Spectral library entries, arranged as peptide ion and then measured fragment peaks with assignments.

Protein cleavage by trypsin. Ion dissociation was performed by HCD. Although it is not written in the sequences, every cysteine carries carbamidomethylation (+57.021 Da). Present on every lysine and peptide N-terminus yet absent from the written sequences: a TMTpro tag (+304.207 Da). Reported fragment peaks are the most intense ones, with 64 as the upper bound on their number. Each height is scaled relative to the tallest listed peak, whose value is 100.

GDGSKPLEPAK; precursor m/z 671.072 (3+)
110.072 7
142.123 11
175.119 16
182.045 8
187.144 22
197.129 9
215.139 12
230.170 36
232.177 10
233.180 20
262.151 8
263.070 9
305.215 30 intact tag
312.155 8
330.166 7
364.118 8
388.288 20
393.192 15
451.320 39 y1
477.263 30 b2
513.316 14
522.235 26
522.358 10 y2
527.314 29 b5++
580.363 7
618.387 7
619.410 100 y3
621.317 10 b4
632.382 12 b7++
638.343 10
651.277 47
682.904 8
696.903 32 b8++
730.443 10 y4-H2O
748.453 12 y4
761.436 8
764.361 43
767.977 12 y9++
847.398 16
865.409 51
893.483 11
896.495 9
898.502 8
925.538 17
926.036 33
927.542 30
948.446 21
958.590 42 y6
1012.446 7
1053.619 8 b5
1063.473 39
1127.471 11
1164.521 14
1180.651 8
1181.655 10
1183.661 17
1232.662 12
1235.664 9
1237.681 9
1392.800 9 b8
1690.930 14
1696.954 12
1698.961 8
1700.969 10
Confidence: 0.99